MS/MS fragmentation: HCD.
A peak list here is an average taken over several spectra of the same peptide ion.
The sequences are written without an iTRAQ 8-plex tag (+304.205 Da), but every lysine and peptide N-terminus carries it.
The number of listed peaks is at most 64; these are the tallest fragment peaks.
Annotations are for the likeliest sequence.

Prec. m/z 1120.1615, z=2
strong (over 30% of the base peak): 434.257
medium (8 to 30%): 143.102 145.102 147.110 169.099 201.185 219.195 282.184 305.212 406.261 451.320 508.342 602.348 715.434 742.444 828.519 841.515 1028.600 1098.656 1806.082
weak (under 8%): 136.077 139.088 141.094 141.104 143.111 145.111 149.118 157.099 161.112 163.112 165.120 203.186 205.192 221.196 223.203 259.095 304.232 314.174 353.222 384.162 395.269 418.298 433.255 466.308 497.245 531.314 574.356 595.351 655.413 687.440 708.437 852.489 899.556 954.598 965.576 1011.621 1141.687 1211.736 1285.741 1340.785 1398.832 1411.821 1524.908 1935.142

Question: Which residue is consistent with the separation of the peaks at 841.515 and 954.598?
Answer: That is a gap of 113.083, so it matches leucine or isoleucine (L/I) (residue mass 113.084).

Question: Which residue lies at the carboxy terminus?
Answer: It is lysine (K).

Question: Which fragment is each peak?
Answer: {"y1+": 451.320, "y2+": 508.342, "y3+": 655.413, "y4+": 742.444, "y5+": 841.515, "y6+": 954.598, "y7+": 1011.621, "y8+": 1098.656, "y9+": 1211.736, "y10+": 1340.785, "y11+": 1411.821, "y12+": 1524.908, "y15+": 1806.082, "b1+": 434.257, "b2+": 531.314, "b3+": 602.348, "b4+": 715.434, "b5+": 828.519, "b6+": 899.556, "b7+": 1028.600, "b8+": 1141.687, "b10+": 1285.741, "b11+": 1398.832, "a1+": 406.261, "a3+": 574.356, "a4+": 687.440, "int(PA-CO)": 141.104, "int(PA)": 169.099, "int(PAI)": 282.184, "int(LAE)": 314.174, "int(PAIL)": 395.269, "int(PAILA)": 466.308, "int(PAILAE)": 595.351, "cleaved tag": 305.212}

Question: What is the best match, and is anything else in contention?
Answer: EPAILAEISGIVSFGK
Posterior probability: 99%

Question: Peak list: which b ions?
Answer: b1, b2, b3, b4, b5, b6, b7, b8, b10 and b11.

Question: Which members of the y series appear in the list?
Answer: y1, y2, y3, y4, y5, y6, y7, y8, y9, y10, y11, y12 and y15.